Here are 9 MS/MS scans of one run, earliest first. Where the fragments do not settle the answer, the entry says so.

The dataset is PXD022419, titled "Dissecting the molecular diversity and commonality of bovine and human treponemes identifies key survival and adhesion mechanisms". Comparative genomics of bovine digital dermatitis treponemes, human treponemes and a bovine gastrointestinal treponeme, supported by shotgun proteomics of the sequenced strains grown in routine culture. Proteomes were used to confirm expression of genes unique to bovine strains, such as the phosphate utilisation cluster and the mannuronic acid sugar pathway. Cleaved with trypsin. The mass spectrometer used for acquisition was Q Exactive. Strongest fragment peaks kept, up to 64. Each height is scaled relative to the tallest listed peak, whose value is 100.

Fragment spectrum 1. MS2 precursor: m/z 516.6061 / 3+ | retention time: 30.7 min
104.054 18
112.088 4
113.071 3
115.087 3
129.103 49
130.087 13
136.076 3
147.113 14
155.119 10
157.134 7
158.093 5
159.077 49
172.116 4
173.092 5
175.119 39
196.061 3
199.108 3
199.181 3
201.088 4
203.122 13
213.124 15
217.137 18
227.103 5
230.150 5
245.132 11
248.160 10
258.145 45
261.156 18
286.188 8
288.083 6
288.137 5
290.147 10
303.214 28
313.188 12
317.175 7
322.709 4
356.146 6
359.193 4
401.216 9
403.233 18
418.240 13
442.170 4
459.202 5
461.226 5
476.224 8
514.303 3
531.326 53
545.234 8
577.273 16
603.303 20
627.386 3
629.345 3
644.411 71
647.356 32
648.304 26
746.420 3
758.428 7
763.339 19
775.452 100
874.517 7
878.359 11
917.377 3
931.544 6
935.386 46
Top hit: IAEM(+15.99)SGIKVPEETK, low, 60%
What each peak is: y(1)-18 = 129.103, y(5) = 603.303, imm. M = 104.054, y(1) = 147.113, y(1)-17 = 130.087, y(2) = 248.160, a(2) = 157.134, y(2)-18 = 230.150, y(3)-18 = 359.193
Apparently also in the isolation window: TGVMLIDRK/2 at m/z 516.80, with b(2) = 159.077, b(3) = 258.145, y(2) = 303.214, y(3) = 418.240, y(4) = 531.326, y(5) = 644.411, y(6) = 775.452, y(7) = 874.517, y(8) = 931.544

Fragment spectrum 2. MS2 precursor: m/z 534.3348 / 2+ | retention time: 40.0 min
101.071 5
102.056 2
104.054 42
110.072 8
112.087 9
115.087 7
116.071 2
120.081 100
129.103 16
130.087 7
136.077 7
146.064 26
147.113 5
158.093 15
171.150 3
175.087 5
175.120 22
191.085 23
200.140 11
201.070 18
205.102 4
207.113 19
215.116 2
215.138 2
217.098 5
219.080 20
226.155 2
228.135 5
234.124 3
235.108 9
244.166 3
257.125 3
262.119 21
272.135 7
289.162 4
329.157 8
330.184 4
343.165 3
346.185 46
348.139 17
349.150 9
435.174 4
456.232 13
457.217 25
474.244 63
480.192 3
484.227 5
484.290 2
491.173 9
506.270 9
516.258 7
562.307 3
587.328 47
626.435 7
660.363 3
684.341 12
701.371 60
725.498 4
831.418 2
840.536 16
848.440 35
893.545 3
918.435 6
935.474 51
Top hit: AGVDVIRLPK, high, 90%
Modified residues: none
Cleavages seen: 5 of 9
What each peak is: y(1)-18 = 129.103, y(7) = 840.536, a(3) = 200.140, imm. R-17 = 112.087, y(1)-17 = 130.087, y(5) = 626.435, y(1) = 147.113, a(2) = 101.071, b(3) = 228.135, y(6) = 725.498, b(4) = 343.165, y(2) = 244.166, y(2)-18 = 226.155
Apparently also in the isolation window: MSFNIQGGGR/2 at m/z 533.76, with y(1) = 175.120, b(2) = 219.080, y(3) = 289.162, y(4) = 346.185, y(5) = 474.244, b(4) = 480.192, y(6) = 587.328, y(7) = 701.371, y(8) = 848.440, y(9) = 935.474

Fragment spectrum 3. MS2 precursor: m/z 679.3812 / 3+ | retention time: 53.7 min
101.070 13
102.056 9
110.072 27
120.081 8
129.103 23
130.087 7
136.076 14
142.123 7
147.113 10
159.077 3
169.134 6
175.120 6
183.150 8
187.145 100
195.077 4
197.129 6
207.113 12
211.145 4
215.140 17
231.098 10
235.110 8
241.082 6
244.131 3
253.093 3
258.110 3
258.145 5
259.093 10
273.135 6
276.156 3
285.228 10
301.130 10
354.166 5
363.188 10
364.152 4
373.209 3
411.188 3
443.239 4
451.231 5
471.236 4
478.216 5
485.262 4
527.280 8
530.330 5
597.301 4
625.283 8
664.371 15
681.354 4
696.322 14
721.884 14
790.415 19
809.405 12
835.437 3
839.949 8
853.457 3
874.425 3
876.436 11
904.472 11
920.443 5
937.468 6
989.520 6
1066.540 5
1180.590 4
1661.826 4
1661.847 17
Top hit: FLDHLKVPVISSNVNPEK, high, 90%
Modified residues: none
Cleavages seen: 5 of 17
What each peak is: imm. H = 110.072, y(1)-18 = 129.103, y(1) = 147.113, imm. E = 102.056, imm. F = 120.081, y(1)-17 = 130.087, y(2)-18 = 258.145, y(8) = 874.425, y(2) = 276.156, y(4)(2+) = 244.131, y(3) = 373.209
Apparently also in the isolation window: TIEELGIYHPIAAEDKQIAFDSEK/4 at m/z 680.10, with b(2) = 215.140, y(3) = 363.188, y(4) = 478.216, y(5) = 625.283, y(6) = 696.322, y(7) = 809.405, y(8) = 937.468, y(10) = 1180.590, y(15) = 1661.847

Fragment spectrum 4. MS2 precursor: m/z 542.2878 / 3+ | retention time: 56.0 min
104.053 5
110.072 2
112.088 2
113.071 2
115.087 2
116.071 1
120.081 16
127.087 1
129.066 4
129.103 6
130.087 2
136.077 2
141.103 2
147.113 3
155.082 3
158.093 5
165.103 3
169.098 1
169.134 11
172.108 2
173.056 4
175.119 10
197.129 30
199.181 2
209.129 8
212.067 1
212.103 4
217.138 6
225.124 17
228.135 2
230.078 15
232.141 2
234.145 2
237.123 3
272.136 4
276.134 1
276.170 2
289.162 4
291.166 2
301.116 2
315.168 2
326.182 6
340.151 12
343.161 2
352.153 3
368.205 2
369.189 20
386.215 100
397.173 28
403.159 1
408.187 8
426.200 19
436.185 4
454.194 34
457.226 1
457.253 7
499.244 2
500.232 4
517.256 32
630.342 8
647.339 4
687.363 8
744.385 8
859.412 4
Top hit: LMFQPAEEIFKGSK, low, 60%
What each peak is: imm. F = 120.081, b(12)-18(2+) = 687.363, y(1)-18 = 129.103, a(2) = 217.138, imm. M = 104.053, y(1) = 147.113, y(1)-17 = 130.087, y(2) = 234.145, y(3) = 291.166

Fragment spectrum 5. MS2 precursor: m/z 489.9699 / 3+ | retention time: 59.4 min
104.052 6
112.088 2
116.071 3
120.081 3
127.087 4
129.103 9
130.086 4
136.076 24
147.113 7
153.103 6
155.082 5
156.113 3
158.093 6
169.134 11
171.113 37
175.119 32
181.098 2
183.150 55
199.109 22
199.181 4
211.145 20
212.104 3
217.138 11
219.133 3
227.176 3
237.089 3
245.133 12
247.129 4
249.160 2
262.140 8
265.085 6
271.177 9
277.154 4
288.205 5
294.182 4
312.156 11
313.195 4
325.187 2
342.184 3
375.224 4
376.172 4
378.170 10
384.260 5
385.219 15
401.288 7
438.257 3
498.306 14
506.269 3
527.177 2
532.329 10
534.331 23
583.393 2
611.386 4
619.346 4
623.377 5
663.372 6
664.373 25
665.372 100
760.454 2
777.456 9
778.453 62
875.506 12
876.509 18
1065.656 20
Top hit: RLDLIPNLVSTVK, high, 90%
Modified residues: none
Cleavages seen: 5 of 12
What each peak is: y(10)-18 = 1065.656, b(3) = 385.219, b(4) = 498.306, y(1)-18 = 129.103, y(1) = 147.113, b(5) = 611.386, b(2)-17(2+) = 127.087, y(1)-17 = 130.086, imm. R-17 = 112.088, a(5) = 583.393, y(7) = 760.454

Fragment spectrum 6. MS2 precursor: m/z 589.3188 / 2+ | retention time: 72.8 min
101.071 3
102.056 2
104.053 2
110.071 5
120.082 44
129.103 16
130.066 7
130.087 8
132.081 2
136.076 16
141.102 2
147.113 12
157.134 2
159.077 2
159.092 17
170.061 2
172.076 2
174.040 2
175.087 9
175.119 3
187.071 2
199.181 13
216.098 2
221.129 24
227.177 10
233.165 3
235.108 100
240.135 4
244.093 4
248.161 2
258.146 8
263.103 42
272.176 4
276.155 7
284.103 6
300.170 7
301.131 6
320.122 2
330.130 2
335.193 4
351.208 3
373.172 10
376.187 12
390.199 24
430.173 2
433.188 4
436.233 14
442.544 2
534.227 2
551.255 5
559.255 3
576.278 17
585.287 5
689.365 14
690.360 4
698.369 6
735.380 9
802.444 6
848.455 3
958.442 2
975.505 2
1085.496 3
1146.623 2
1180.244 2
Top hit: DFLLLWNEK, very high, 99%
Modified residues: none
Cleavages seen: 7 of 8
What each peak is: a(2) = 235.108, imm. F = 120.082, b(2) = 263.103, y(3) = 390.199, imm. W = 159.092, y(4) = 576.278, y(1)-18 = 129.103, y(5) = 689.365, int LL-28 = 199.181, y(1) = 147.113, b(3) = 376.187, y(3)-17 = 373.172, int LL = 227.177, y(1)-17 = 130.087, y(2)-18 = 258.146, y(2) = 276.155, int LW = 300.170, y(6) = 802.444, int WN = 301.131, int NE = 244.093, int LW-28 = 272.176, y(4)-17 = 559.255, int WNE = 430.173, imm. E = 102.056, int NE-28 = 216.098

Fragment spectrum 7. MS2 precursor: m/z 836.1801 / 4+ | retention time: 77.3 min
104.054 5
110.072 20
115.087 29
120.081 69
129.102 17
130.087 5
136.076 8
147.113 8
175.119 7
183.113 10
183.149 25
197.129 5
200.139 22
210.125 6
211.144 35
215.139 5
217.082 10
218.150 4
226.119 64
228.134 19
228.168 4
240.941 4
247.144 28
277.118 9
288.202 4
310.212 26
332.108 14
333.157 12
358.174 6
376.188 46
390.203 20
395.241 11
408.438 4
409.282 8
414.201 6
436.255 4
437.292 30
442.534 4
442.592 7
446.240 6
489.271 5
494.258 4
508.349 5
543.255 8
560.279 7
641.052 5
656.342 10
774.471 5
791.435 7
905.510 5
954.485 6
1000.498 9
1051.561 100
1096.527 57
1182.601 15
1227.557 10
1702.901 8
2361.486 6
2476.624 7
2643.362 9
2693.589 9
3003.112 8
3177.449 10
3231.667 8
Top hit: QVFANISEDLPQPIVVVQHMPAGFTEEFAK, high, 90%
Modified residues: none
Cleavages seen: 9 of 29
What each peak is: imm. F = 120.081, int PAG = 226.119, y(10) = 1096.527, int PIV = 310.212, a(2) = 200.139, imm. H = 110.072, b(2) = 228.134, y(1)-18 = 129.102, int SED = 332.108, int FAN = 333.157, y(11) = 1227.557, b(6)-17 = 656.342, y(3)(2+) = 183.113, int PIVV = 409.282, b(5)-17 = 543.255, y(1) = 147.113, b(5) = 560.279, b(3)-17 = 358.174, b(2)-18 = 210.125, b(4) = 446.240, imm. M = 104.054, int PIVVV = 508.349, y(1)-17 = 130.087, int LPQP = 436.255, y(2) = 218.150, y(4) = 494.258
Apparently also in the isolation window: VFELMPYGEGFLLR/2 at m/z 835.94, with y(1) = 175.119, b(2) = 247.144, y(2) = 288.202, b(3) = 376.188, b(4) = 489.271, y(7) = 791.435, y(9) = 1051.561, y(10) = 1182.601

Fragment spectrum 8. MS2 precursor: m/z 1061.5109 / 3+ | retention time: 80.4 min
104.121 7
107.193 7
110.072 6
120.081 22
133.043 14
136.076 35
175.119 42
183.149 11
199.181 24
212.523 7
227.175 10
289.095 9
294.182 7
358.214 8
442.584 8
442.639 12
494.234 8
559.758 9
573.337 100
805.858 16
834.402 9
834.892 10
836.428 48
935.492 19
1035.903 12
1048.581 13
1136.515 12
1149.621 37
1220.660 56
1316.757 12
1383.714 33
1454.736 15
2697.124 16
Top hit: QPLLEFHGAC(+57.02)AGC(+57.02)GETAYATLVTQLFGDR, high, 90%
Modified residues: carbamidomethylation on C10 and carbamidomethylation on C13
Cleavages seen: 9 of 28
What each peak is: y(11) = 1220.660, y(7) = 836.428, y(1) = 175.119, y(10) = 1149.621, imm. Y = 136.076, y(12) = 1383.714, int LL-28 = 199.181, imm. F = 120.081, y(8) = 935.492, y(13) = 1454.736, imm. C(cam) = 133.043, y(9) = 1048.581, b(10)-17 = 1136.515, int LL = 227.175, y(15)-17(2+) = 834.402, int GAC(+57.02) = 289.095, y(4) = 494.234, imm. H = 110.072

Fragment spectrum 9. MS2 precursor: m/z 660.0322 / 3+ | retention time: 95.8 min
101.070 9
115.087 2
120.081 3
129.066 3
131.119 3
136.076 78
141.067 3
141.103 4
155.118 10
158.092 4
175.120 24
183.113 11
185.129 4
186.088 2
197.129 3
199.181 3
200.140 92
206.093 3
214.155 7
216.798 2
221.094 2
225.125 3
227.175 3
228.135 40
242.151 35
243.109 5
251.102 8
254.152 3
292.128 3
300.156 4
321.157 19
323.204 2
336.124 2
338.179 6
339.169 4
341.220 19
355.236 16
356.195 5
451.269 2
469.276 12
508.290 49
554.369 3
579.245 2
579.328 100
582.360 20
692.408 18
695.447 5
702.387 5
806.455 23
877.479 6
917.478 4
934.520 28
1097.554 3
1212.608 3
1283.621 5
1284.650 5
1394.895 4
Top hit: NIIQLLADYGANIAGLYR, very high, 99%
Modified residues: none
Cleavages seen: 15 of 17
What each peak is: y(5) = 579.328, a(2) = 200.140, imm. Y = 136.076, y(4) = 508.290, b(2) = 228.135, int IQ = 242.151, y(9) = 934.520, y(1) = 175.120, y(7) = 806.455, b(5) = 582.360, y(2)-17 = 321.157, b(3) = 341.220, y(6) = 692.408, int IIQ = 355.236, b(4) = 469.276, imm. Q = 101.070, int IQ-28 = 214.155, y(2) = 338.179, y(8) = 877.479, int GANI = 356.195, int GAN = 243.109, b(6) = 695.447, y(9)-17 = 917.478, y(1)-17 = 158.092, int LAD = 300.156, int LA = 185.129, y(11) = 1212.608, int II-28 = 199.181, int GA = 129.066, int II = 227.175, int YGA = 292.128, a(5) = 554.369, int AN = 186.088, y(3) = 451.269, b(3)-18 = 323.204, int YG = 221.094